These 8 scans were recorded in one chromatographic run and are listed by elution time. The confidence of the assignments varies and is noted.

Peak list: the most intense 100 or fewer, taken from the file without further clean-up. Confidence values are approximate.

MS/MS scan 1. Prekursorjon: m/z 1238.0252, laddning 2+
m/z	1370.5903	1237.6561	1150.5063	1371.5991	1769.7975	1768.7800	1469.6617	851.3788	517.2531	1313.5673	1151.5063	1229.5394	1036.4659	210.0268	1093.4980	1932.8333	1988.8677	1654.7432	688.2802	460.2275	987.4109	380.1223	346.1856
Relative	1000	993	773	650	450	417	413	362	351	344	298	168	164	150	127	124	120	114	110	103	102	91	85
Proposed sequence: GQGGDAGYGGGQVGYGGGQGGGYGGGGGGR selected as M+1
Chance of being right: 90%
Also possible: none close
Assignments:
mz,ion
346.1856,y(4)
460.2275,y(6)
517.2531,y(7)
851.3788,y(11)
1036.4659,y(13)
1093.4980,y(14)
1150.5063,y(15)
1313.5673,y(16)
1370.5903,y(17)
1469.6617,y(18)
1654.7432,y(20)
1768.7800,y(22)
1988.8677,y(24)
688.2802,b(8)-H2O
987.4109,b(12)-H2O
1151.5063,y(15) isotope
1371.5991,y(17) isotope
1769.7975,y(22) isotope

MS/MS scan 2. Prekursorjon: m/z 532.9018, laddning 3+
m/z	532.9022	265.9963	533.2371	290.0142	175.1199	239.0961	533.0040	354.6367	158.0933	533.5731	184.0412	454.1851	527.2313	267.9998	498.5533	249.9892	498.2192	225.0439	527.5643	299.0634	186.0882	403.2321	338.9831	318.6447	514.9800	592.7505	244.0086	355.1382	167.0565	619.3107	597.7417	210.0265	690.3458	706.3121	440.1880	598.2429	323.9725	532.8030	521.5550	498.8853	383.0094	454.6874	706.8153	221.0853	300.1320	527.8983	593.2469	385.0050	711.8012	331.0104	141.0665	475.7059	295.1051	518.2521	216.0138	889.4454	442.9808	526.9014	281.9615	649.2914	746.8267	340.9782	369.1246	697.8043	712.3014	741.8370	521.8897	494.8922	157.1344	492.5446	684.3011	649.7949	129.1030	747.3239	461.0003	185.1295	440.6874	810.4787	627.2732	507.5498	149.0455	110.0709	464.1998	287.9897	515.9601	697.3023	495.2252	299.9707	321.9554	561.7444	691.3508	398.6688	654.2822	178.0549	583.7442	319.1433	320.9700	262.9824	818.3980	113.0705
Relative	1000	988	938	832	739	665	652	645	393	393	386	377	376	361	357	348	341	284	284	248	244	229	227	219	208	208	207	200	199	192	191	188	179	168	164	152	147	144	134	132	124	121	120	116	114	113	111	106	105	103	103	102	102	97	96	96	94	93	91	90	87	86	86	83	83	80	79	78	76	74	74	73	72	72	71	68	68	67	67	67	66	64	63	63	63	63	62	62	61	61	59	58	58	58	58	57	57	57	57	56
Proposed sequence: NANIAADAQATDIDR with a calcium ion in place of two protons (+37.947 Da); the site is not settled
Chance of being right: 90%
Also possible: none close
Assignments:
mz,ion
175.1199,y(1)
403.2321,y(3)
518.2521,y(4)
619.3107,y(5)
690.3458,y(6)
818.3980,y(7)
889.4454,y(8)
592.7505,y(11)^2+
649.2914,y(12)^2+
706.3121,y(13)^2+
741.8370,y(14)^2+
494.8922,y(14)^3+
186.0882,b(2)
300.1320,b(3)
583.7442,y(11)-H2O^2+
697.3023,y(13)-H2O^2+
697.8043,y(13)-NH3^2+
158.0933,a(2)
526.9014,parent-H2O^3+
527.2313,parent-NH3^3+
532.9022,parent^3+
495.2252,y(14)^3+ isotope
527.5643,parent-NH3^3+ isotope
527.8983,parent-NH3^3+ 2nd isotope
533.2371,parent^3+ isotope
533.5731,parent^3+ 2nd isotope
593.2469,y(11)^2+ isotope
649.7949,y(12)^2+ isotope
691.3508,y(6) isotope
706.8153,y(13)^2+ isotope

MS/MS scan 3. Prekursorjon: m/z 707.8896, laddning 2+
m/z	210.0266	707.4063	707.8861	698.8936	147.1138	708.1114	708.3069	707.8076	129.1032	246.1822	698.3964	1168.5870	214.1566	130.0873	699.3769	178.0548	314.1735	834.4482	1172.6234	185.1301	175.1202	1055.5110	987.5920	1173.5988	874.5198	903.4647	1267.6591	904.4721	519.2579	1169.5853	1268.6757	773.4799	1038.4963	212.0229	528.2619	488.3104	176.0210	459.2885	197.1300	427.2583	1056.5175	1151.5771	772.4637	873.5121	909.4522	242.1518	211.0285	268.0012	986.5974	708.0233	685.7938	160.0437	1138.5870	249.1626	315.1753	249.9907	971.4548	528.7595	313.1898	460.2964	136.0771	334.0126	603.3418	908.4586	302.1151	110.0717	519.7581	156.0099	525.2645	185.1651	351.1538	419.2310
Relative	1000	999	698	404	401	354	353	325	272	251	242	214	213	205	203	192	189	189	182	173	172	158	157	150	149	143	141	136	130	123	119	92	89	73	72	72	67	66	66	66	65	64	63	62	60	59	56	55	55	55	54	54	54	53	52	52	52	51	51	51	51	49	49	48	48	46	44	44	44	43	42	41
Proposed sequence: QIAINRDDELVK selected as M+1
Chance of being right: 99%
Also possible: none close
Assignments:
mz,ion
147.1138,y(1)
246.1822,y(2)
488.3104,y(4)
603.3418,y(5)
1172.6234,y(10)
242.1518,b(2)
313.1898,b(3)
1055.5110,b(9)
528.2619,b(9)^2+
1168.5870,b(10)
1267.6591,b(11)
129.1032,y(1)-H2O
130.0873,y(1)-NH3
908.4586,b(8)-H2O
909.4522,b(8)-NH3
1038.4963,b(9)-NH3
519.2579,b(9)-H2O^2+
1151.5771,b(10)-NH3
214.1566,a(2)
698.3964,parent-H2O^2+
519.7581,b(9)-H2O^2+ isotope
528.7595,b(9)^2+ isotope
698.8936,parent-H2O^2+ isotope
1056.5175,b(9) isotope
1169.5853,b(10) isotope

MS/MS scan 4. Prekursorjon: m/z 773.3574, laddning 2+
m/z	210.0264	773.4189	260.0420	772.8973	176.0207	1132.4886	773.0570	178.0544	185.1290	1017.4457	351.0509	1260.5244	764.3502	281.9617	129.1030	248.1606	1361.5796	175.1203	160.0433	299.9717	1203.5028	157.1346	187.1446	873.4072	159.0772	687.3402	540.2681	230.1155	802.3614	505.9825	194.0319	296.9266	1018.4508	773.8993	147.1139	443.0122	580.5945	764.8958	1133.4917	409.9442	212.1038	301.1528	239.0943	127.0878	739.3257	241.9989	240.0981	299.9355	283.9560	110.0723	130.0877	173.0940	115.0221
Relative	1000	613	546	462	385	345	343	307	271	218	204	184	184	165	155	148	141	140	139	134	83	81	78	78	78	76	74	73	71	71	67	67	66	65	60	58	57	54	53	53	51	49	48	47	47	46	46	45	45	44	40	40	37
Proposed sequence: LATGAN(deam)GSADFYETK
Chance of being right: 99%
Also possible: none close
Assignments:
mz,ion
147.1139,y(1)
248.1606,y(2)
540.2681,y(4)
687.3402,y(5)
802.3614,y(6)
873.4072,y(7)
1017.4457,y(9)
1132.4886,y(10)
1203.5028,y(11)
1260.5244,y(12)
1361.5796,y(13)
185.1290,b(2)
129.1030,y(1)-H2O
130.0877,y(1)-NH3
157.1346,a(2)
764.3502,parent-H2O^2+
212.1038,internal ATG-H2O
230.1155,internal ATG
301.1528,internal ATGA
1018.4508,y(9) isotope
1133.4917,y(10) isotope

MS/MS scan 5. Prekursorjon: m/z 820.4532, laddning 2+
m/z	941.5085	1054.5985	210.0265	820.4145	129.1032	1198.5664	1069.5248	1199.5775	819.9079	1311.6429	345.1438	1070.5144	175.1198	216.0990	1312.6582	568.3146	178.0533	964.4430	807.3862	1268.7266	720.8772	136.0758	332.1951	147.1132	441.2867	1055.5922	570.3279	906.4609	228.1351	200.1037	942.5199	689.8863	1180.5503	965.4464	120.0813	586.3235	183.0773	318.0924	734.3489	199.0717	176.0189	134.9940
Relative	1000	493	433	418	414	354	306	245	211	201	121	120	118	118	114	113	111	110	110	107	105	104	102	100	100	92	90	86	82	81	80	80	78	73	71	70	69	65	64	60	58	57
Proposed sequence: GSVQTIIPLAEN(deam)GALR
Chance of being right: 60%
Also possible: none close
Assignments:
mz,ion
175.1198,y(1)
941.5085,y(9)
1054.5985,y(10)
1268.7266,y(12)
586.3235,b(6)
689.8863,y(13)-H2O^2+
568.3146,b(6)-H2O
942.5199,y(9) isotope

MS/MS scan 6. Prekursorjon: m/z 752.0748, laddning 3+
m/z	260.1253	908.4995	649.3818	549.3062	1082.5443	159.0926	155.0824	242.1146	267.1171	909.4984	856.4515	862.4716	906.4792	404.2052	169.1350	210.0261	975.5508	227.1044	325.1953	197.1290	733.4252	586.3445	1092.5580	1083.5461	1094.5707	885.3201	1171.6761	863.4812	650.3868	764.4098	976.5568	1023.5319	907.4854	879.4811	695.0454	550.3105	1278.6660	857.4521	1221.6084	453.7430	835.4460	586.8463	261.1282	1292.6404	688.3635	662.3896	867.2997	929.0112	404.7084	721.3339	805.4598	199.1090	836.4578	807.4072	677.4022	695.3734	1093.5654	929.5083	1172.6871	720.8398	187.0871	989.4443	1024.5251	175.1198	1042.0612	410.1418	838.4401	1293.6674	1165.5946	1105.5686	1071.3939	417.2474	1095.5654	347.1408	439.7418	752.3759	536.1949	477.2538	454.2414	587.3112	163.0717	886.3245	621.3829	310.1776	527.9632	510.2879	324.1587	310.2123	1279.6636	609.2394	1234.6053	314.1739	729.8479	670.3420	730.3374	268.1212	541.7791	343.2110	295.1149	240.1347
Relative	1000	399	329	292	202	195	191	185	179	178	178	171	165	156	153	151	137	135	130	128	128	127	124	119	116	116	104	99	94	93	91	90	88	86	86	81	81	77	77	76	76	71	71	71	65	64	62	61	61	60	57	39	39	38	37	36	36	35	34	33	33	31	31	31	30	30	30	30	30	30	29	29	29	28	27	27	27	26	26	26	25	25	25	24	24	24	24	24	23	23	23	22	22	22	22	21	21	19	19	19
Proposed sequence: KSELETPAPEPVIEAIPAAYK selected as M+1
Chance of being right: 99%
Also possible: none close
Assignments:
mz,ion
310.1776,y(2)
549.3062,y(5)
662.3896,y(6)
733.4252,y(7)
862.4716,y(8)
975.5508,y(9)
1171.6761,y(11)
586.3445,y(11)^2+
587.3112,b(5)
688.3635,b(6)
856.4515,b(8)
477.2538,b(9)^2+
1082.5443,b(10)
541.7791,b(10)^2+
1278.6660,b(12)
199.1090,b(2)-NH3
670.3420,b(6)-H2O
838.4401,b(8)-H2O
240.1347,internal PAA
310.2123,internal PVI
314.1739,internal IEA
324.1587,internal PEP
550.3105,y(5) isotope
586.8463,y(11)^2+ isotope
857.4521,b(8) isotope
863.4812,y(8) isotope
976.5568,y(9) isotope
1083.5461,b(10) isotope
1172.6871,y(11) isotope
1279.6636,b(12) isotope

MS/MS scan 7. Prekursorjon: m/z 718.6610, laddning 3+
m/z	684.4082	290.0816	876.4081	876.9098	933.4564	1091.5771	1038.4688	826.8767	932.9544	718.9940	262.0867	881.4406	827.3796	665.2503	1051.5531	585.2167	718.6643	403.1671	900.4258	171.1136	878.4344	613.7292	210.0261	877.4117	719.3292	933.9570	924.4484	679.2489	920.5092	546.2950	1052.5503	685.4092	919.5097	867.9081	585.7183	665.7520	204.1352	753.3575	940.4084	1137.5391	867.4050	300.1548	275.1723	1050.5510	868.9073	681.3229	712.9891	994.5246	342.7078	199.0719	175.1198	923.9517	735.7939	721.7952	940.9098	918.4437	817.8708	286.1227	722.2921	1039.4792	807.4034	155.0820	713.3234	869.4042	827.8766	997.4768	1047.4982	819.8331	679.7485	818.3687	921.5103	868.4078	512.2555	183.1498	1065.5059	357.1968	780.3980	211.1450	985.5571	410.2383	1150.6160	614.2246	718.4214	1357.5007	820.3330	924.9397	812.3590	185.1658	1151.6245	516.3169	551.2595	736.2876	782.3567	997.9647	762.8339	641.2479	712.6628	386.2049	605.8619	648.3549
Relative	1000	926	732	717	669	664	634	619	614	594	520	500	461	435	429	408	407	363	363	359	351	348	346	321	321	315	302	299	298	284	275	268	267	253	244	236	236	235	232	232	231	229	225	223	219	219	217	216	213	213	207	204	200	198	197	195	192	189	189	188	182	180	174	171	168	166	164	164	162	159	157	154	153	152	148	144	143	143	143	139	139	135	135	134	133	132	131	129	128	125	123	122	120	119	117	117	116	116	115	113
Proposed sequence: C(cam)EIVAQEWDGMIPALQAGK with a calcium ion in place of two protons (+37.947 Da); the site is not settled
Chance of being right: 90%
Also possible: none close
Assignments:
mz,ion
204.1352,y(2)
275.1723,y(3)
516.3169,y(5)
684.4082,y(7)
342.7078,y(7)^2+
985.5571,y(10)
826.8767,y(15)^2+
876.4081,y(16)^2+
932.9544,y(17)^2+
997.4768,y(18)^2+
290.0816,b(2)
403.1671,b(3)
1357.5007,b(11)
386.2049,y(4)-NH3
782.3567,y(14)-H2O^2+
817.8708,y(15)-H2O^2+
867.4050,y(16)-H2O^2+
923.9517,y(17)-H2O^2+
924.4484,y(17)-NH3^2+
812.3590,b(7)-H2O
262.0867,a(2)
712.6628,parent-H2O^3+
712.9891,parent-NH3^3+
718.6643,parent^3+
685.4092,y(7) isotope
713.3234,parent-NH3^3+ isotope
718.9940,parent^3+ isotope
719.3292,parent^3+ 2nd isotope
818.3687,y(15)-H2O^2+ isotope
827.3796,y(15)^2+ isotope
827.8766,y(15)^2+ 2nd isotope
867.9081,y(16)-H2O^2+ isotope
868.4078,y(16)-H2O^2+ 2nd isotope
868.9073,y(16)-H2O^2+ 3rd isotope
876.9098,y(16)^2+ isotope
877.4117,y(16)^2+ 2nd isotope
933.4564,y(17)^2+ isotope
933.9570,y(17)^2+ 2nd isotope

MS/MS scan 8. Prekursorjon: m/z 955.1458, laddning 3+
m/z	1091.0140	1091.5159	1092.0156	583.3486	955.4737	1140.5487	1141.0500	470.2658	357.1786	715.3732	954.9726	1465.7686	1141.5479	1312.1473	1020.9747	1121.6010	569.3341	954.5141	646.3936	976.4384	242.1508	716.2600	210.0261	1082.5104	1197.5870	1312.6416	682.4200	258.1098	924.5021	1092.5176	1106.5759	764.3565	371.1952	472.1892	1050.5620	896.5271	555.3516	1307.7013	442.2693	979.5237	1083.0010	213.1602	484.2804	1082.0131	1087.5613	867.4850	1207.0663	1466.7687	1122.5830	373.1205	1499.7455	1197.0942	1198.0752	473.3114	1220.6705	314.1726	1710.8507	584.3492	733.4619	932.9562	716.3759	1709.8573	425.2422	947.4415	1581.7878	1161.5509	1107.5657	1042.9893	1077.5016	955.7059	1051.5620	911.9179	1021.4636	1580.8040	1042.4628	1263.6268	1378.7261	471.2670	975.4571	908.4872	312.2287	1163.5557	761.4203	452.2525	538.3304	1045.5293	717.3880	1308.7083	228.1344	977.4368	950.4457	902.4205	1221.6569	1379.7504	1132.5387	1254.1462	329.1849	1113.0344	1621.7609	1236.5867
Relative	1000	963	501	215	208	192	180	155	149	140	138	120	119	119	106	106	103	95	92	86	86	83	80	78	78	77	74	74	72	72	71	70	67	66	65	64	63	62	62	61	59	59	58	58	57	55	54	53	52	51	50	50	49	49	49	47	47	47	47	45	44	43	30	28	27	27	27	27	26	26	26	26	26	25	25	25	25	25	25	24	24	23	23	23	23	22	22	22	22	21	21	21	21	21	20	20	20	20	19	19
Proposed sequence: VGAEILVPC(cam)DVEDSASVAAAFDTLREK selected as M+1
Chance of being right: 99%
Also possible: none close
Assignments:
mz,ion
646.3936,y(5)
761.4203,y(6)
908.4872,y(7)
979.5237,y(8)
1050.5620,y(9)
1121.6010,y(10)
1220.6705,y(11)
1307.7013,y(12)
1378.7261,y(13)
1465.7686,y(14)
1580.8040,y(15)
1709.8573,y(16)
1091.0140,y(20)^2+
1140.5487,y(21)^2+
1197.0942,y(22)^2+
228.1344,b(3)
357.1786,b(4)
470.2658,b(5)
583.3486,b(6)
682.4200,b(7)
1082.0131,y(20)-H2O^2+
452.2525,b(5)-H2O
329.1849,a(4)
442.2693,a(5)
555.3516,a(6)
213.1602,internal LV
242.1508,internal VAA
258.1098,internal GAE
314.1726,internal AEI
371.1952,internal GAEI
373.1205,internal PC(cam)D
472.1892,internal VPC(cam)D
716.2600,internal PC(cam)DVED
471.2670,b(5) isotope
584.3492,b(6) isotope
1051.5620,y(9) isotope
1082.5104,y(20)-H2O^2+ isotope
1091.5159,y(20)^2+ isotope
1092.0156,y(20)^2+ 2nd isotope
1092.5176,y(20)^2+ 3rd isotope
1141.0500,y(21)^2+ isotope
1141.5479,y(21)^2+ 2nd isotope
1197.5870,y(22)^2+ isotope
1308.7083,y(12) isotope
1466.7687,y(14) isotope
1710.8507,y(16) isotope

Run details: For digestion, trypsin was used. The instrument in this experiment was Q Exactive.